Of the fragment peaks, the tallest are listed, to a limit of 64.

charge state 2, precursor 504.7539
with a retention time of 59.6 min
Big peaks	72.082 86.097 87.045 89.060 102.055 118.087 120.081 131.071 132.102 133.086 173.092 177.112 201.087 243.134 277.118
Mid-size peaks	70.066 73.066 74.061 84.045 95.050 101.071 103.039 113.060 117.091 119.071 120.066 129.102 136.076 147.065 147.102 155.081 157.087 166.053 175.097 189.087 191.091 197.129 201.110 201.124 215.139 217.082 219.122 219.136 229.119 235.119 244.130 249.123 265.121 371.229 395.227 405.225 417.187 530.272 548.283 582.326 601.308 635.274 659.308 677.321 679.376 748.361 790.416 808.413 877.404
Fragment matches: 132.102 y1, 582.326 y5, 679.376 y6, 808.413 y7, 201.087 b2, 635.274 b6, 748.361 b7, 877.404 b8, 243.134 y2-H2O, 790.416 y7-H2O, 173.092 a2, 548.283 int(PHALE), 70.066 immonium P, 84.045 immonium E-H2O, 86.097 immonium L/I, 102.055 immonium E
Sequence: AEEPHALEL (prob. 0.99)
Mass error: +0.9 ppm
Matched intensity: 36%
Bond coverage: 6 of 8
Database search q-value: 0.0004
Order not fixed by the main ion series: A1-E2, H5-A6

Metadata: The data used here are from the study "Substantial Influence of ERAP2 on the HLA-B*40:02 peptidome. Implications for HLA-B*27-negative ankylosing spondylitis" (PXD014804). The sample was prepared from Homo sapiens. The sample: strain: HMy2.C1R transfected with HLA-B*40:02; material: B lymphoblastoid cells; extract: HLA class I-bound peptides (W6/32 immunoaffinity, acid elution). Protease treatment was omitted before the peptides were measured. Run on Q Exactive, fragmented with HCD.